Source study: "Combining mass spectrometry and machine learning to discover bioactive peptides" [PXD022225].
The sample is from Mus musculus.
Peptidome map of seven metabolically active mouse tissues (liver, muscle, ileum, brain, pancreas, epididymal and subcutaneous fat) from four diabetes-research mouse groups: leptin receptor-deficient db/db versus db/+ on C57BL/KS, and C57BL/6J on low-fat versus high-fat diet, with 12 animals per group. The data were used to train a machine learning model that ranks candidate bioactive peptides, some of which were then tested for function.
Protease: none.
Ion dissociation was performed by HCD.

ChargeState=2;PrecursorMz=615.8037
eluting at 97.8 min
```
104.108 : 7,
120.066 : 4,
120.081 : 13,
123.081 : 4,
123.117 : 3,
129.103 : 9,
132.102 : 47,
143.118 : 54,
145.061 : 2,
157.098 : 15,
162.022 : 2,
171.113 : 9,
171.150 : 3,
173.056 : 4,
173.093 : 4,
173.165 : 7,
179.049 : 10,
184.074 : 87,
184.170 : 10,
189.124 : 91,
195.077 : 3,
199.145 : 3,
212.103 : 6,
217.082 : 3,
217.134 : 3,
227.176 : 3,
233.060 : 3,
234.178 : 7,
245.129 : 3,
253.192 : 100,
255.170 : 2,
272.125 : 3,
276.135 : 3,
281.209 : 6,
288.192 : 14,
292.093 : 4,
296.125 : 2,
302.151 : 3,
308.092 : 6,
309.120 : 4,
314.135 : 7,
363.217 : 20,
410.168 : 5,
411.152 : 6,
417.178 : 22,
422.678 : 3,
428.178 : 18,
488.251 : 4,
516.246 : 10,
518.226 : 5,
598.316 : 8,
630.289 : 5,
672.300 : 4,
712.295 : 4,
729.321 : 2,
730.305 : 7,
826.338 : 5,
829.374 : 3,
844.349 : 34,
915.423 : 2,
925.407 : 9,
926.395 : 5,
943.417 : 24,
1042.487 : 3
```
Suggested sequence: NPDTPFGDVVGL
P(correct): 99%
Alternative assignments: -
Modified residues: none
Calculated monoisotopic mass: 1229.5928 Da
Error: +0.0 ppm
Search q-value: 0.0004
Protein's organism: Mus musculus
Residues the ladder does not order: N1-P2, D3-T4, P5-F6
Peak identities:
- 132.102: y1
- 189.124: y2
- 288.192: y3
- 212.103: b2
- 428.178: b4
- 672.300: b6
- 729.321: b7
- 844.349: b8
- 943.417: b9
- 1042.487: b10
- 171.113: y2-H2O
- 195.077: b2-NH3
- 309.120: b3-H2O
- 410.168: b4-H2O
- 411.152: b4-NH3
- 712.295: b7-NH3
- 826.338: b8-H2O
- 925.407: b9-H2O
- 926.395: b9-NH3
- 915.423: a9
- 272.125: internal GDV
- 296.125: internal PDT-H2O
- 302.151: internal PFG
- 314.135: internal PDT
- 417.178: internal PFGD
- 516.246: internal PFGDV
- 120.081: Imm-F